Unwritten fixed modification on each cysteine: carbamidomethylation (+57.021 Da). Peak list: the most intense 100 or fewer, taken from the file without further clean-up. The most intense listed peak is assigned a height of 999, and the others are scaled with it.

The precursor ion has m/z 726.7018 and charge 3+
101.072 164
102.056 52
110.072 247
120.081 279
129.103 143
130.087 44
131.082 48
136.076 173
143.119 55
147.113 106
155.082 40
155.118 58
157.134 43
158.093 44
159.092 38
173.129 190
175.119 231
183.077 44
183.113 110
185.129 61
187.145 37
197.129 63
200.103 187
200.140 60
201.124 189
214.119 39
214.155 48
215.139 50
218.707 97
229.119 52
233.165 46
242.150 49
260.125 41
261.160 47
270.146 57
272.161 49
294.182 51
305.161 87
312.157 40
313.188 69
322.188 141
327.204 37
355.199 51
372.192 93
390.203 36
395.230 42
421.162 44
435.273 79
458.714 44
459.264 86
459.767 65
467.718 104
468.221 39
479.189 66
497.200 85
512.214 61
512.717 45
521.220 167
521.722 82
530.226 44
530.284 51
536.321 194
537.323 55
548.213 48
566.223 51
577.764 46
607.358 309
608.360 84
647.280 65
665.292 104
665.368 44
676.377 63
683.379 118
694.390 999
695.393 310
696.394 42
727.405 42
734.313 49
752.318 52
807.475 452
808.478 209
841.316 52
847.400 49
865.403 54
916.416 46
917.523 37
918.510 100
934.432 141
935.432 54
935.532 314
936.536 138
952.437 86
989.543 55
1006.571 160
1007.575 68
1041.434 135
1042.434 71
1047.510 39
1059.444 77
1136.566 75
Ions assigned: no assignments
Hits: unassigned
Observed mass: 2177.084 Da

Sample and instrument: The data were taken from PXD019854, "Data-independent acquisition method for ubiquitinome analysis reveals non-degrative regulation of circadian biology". The specimen is from Homo sapiens. Digestion protease: trypsin. The mass spectrometer used was Q Exactive, with HCD as the fragmentation method.